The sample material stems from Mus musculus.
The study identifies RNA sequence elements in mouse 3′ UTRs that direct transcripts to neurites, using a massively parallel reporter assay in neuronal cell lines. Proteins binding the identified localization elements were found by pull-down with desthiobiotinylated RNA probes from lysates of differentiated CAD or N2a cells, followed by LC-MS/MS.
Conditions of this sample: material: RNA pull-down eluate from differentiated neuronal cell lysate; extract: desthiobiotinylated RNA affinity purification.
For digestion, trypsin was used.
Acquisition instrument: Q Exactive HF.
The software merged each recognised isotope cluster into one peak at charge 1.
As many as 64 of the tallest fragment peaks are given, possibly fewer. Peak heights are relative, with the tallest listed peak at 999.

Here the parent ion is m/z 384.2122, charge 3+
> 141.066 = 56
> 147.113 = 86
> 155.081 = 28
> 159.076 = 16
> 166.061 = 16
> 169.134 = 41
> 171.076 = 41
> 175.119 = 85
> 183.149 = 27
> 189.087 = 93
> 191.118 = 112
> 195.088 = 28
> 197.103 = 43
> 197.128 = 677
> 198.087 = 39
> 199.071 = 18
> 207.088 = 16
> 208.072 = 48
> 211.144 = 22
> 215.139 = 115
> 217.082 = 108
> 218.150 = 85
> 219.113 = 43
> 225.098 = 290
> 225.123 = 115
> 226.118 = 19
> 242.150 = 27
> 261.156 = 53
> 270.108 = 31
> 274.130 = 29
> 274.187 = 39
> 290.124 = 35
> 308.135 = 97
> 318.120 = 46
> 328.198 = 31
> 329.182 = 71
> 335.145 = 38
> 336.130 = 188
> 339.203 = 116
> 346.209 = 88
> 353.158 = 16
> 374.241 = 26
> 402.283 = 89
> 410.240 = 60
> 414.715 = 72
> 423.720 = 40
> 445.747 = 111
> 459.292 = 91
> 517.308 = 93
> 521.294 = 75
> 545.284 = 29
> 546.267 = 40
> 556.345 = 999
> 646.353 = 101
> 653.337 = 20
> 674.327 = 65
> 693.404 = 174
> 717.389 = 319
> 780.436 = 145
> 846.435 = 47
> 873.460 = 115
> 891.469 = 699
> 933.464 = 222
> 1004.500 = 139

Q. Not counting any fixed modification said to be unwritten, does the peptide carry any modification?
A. No, there is none to report.

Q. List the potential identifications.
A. ELQSHPLQAK [confident, 99%]

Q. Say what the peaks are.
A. 147.113 y1, 183.149 PL-CO internal, 197.103 SH-CO internal, 207.088 SH-H2O internal, 211.144 PL internal, 215.139 a2, 218.150 y2, 225.098 SH internal, 225.123 b2-H2O, 242.150 LQ internal, 328.198 y3-H2O, 329.182 y3-NH3, 335.145 QSH-H2O internal, 339.203 PLQ internal, 346.209 y3, 353.158 QSH internal, 410.240 PLQA internal, 445.747 y8-H2O++, 459.292 y4, 556.345 y5, 674.327 b6-H2O, 693.404 y6, 780.436 y7, 891.469 y8-NH3

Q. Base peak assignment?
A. The m/z 556.345 peak is y5, meaning the last 5 residues (PLQAK), charge 1+.

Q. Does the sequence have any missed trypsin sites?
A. No, none.